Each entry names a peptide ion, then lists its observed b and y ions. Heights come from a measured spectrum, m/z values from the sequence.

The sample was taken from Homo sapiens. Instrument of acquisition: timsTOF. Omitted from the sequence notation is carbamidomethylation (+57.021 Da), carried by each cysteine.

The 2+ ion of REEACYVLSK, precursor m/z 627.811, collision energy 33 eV
{234.145, 93} [y2], {609.361, 25} [y5],
{646.261, 20} [b5], {809.325, 50} [b6],
{908.393, 100} [b7], {1021.477, 33} [b8],
{1108.509, 39} [b9]

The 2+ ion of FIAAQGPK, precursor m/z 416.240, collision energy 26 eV
{244.166, 7} [y2], {261.160, 7} [b2],
{301.187, 6} [y3], {403.234, 2} [b4],
{429.246, 7} [y4], {500.283, 12} [y5],
{571.320, 100} [y6], {588.314, 2} [b6],
{684.404, 9} [y7], {685.367, 3} [b7]

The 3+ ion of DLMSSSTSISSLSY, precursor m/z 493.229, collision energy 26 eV
{469.229, 77} [y4], {722.303, 26} [b7],
{756.377, 100} [y7], {922.419, 51} [b9],
{1009.451, 70} [b10], {1118.521, 66} [y11]

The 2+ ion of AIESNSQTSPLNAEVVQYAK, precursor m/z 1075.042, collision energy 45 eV
{381.213, 52} [y3], {509.272, 36} [y4],
{515.246, 51} [b5], {602.278, 100} [b6],
{608.340, 55} [y5], {730.337, 62} [b7],
{831.384, 82} [b8], {836.451, 52} [y7],
{918.416, 48} [b9], {1021.531, 36} [y9],
{1128.553, 34} [b11], {1231.668, 27} [y11],
{1318.700, 30} [y12], {1419.748, 73} [y13],
{1547.806, 53} [y14]

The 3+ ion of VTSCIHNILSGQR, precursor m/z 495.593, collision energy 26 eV
{447.231, 58} [y4], {462.754, 55} [y8++],
{463.232, 91} [b8++], {519.296, 54} [y9++],
{560.315, 46} [y5], {642.828, 100} [y11++],
{673.399, 52} [y6], {693.351, 48} [y12++],
{787.442, 20} [y7], {924.501, 25} [y8]

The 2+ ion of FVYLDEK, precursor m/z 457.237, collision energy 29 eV
{247.144, 28} [b2], {276.155, 21} [y2],
{391.182, 30} [y3], {410.207, 12} [b3],
{504.266, 37} [y4], {523.292, 9} [b4],
{667.330, 100} [y5], {766.398, 7} [y6],
{767.361, 11} [b6]

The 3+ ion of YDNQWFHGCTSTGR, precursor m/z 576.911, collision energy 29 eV
{279.098, 49} [b2], {393.140, 30} [b3],
{420.220, 39} [y4], {438.193, 79} [y8++],
{496.206, 55} [b7++], {511.727, 23} [y9++],
{521.199, 55} [b4], {521.268, 21} [y5],
{604.733, 26} [b9++], {604.767, 46} [y10++],
{668.796, 38} [y11++], {681.298, 43} [y6],
{698.772, 34} [b11++], {707.278, 28} [b5],
{725.818, 100} [y12++], {738.320, 65} [y7],
{783.331, 61} [y13++], {854.347, 42} [b6],
{875.379, 44} [y8], {1022.447, 28} [y9],
{1208.527, 23} [y10]

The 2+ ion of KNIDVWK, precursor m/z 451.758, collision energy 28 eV
{243.145, 62} [b2], {333.192, 71} [y2],
{356.229, 43} [b3], {432.261, 49} [y3],
{471.256, 66} [b4], {547.287, 67} [y4],
{570.325, 43} [b5], {660.372, 96} [y5],
{756.404, 70} [b6], {774.414, 100} [y6]

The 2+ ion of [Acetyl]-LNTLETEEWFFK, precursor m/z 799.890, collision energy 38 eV
{270.145, 18} [b2], {294.181, 27} [y2],
{371.193, 12} [b3], {441.250, 42} [y3],
{484.277, 38} [b4], {613.319, 100} [b5],
{627.329, 29} [y4], {714.367, 20} [b6],
{756.372, 14} [y5], {843.409, 14} [b7],
{885.414, 18} [y6], {986.462, 55} [y7],
{1115.504, 34} [y8], {1158.531, 13} [b9],
{1228.589, 35} [y9], {1305.600, 9} [b10],
{1329.636, 15} [y10], {1443.679, 14} [y11]

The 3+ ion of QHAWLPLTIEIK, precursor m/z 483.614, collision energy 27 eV
{260.197, 28} [y2], {266.125, 23} [b2],
{337.162, 43} [b3], {389.239, 49} [y3],
{407.258, 36} [y7++], {502.324, 27} [y4],
{523.241, 38} [b4], {603.371, 81} [y5],
{636.325, 100} [b5], {716.455, 41} [y6],
{733.378, 21} [b6], {813.508, 46} [y7],
{846.462, 18} [b7]

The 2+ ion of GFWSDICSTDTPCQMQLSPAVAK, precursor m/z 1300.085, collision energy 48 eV
{391.176, 40} [b3], {485.308, 86} [y5],
{572.340, 94} [y6], {593.235, 53} [b5],
{706.320, 71} [b6], {813.483, 39} [y8],
{866.350, 29} [b7], {953.382, 29} [b8],
{1054.430, 88} [b9], {1169.457, 39} [b10],
{1232.613, 27} [y11], {1270.505, 42} [b11],
{1329.665, 100} [y12], {1430.713, 66} [y13]

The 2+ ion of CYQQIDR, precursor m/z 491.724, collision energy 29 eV
{290.146, 61} [y2], {324.101, 66} [b2],
{403.230, 85} [y3], {452.160, 33} [b3],
{531.289, 100} [y4], {580.218, 56} [b4],
{659.347, 95} [y5], {822.410, 52} [y6]